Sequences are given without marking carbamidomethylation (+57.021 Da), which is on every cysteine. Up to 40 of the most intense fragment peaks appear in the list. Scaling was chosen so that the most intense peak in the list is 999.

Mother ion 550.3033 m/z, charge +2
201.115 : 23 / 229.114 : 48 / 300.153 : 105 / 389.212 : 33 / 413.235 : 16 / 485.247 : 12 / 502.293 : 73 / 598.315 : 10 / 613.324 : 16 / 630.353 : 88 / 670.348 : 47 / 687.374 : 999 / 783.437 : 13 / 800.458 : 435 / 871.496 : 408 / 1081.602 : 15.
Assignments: 389.212 y(3); 502.293 y(4); 630.353 y(5); 687.374 y(6); 800.458 y(7); 871.496 y(8); 229.114 b(2); 300.153 b(3); 413.235 b(4); 598.315 b(6); 613.324 y(5)-17; 670.348 y(6)-17; 783.437 y(7)-17
Proposed sequence: DLAIGQIVDR
Confidence in the match: confident
Mods: none; Elemental formula: C47H82N14O16; Theoretical neutral mass: 1098.6033 Da; Mass error: -10.2 ppm; Protein: Pru domain-containing protein (PDIGIT_LOCUS1942, A0A9W4U5U0); Residues: 128-137; Residues the ladder does not order: D1-L2, V8-R10

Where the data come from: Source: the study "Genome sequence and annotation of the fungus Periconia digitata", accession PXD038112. Species: Periconia digitata. Sample conditions: strain: Y3 (CNCM I-4278); material: mycelium. Proteolytic enzyme: trypsin. Instrument: timsTOF Pro.